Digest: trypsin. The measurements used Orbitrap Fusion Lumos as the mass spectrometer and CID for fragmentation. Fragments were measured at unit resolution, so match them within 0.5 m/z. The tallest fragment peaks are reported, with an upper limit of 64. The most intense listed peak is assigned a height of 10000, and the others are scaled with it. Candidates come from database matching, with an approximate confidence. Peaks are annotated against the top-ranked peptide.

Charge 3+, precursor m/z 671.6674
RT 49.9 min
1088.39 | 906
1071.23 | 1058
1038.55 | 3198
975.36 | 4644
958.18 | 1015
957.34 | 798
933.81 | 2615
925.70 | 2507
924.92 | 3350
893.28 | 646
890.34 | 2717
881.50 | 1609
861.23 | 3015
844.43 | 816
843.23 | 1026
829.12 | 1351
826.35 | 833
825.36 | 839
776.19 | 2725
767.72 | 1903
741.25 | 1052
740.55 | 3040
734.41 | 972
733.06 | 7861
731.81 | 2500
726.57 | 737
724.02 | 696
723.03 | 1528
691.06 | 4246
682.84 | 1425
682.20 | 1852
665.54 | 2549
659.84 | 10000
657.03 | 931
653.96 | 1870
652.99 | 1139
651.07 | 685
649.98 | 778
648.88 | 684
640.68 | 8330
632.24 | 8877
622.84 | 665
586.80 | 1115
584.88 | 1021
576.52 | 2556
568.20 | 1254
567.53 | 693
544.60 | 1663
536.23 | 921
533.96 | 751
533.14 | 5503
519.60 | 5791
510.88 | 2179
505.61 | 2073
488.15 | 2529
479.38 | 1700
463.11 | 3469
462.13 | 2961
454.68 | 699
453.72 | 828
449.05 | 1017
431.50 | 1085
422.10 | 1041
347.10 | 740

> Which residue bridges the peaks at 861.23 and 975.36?
The gap is 114.13, which matches asparagine (N), residue mass 114.04.

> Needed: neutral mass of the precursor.
2011.980 Da, where the mass equals 3 times (m/z − 1.00728).

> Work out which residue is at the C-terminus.
The residue is lysine (K).

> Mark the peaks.
- 347.10: y3+ +LSK
- 462.13: y4+ +D
- 533.14: y5+ +A
- 632.24: y6+ +V
- 733.06: y7+ +T
- 861.23: y8+ +Q
- 975.36: y9+ +N
- 488.15: y9++
- 1088.39: y10+ +L
- 544.60: y10++
- 723.03: y13++ +QEV
- 463.11: b8++
- 1038.55: b9+ +L
- 519.60: b9++
- 576.52: b10++ +N
- 640.68: b11++ +Q
- 691.06: b12++ +T
- 740.55: b13++ +V
- 776.19: b14++ +A
- 890.34: b16++ +DL
- 933.81: b17++ +S
- 843.23: y8-H2O+
- 957.34: y9-H2O+
- 682.20: b12-H2O++
- 731.81: b13-H2O++
- 881.50: b16-H2O++
- 665.54: precursor-H2O+++
- 533.96: y5+ isotope

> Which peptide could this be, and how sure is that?
SNEHTQEVLNQTVADLSK
How sure: secure, 99%

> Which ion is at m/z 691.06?
m/z 691.06 corresponds to b12++, i.e. the first 12 residues (SNEHTQEVLNQT), charge 2+.

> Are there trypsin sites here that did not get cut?
No missed cleavages.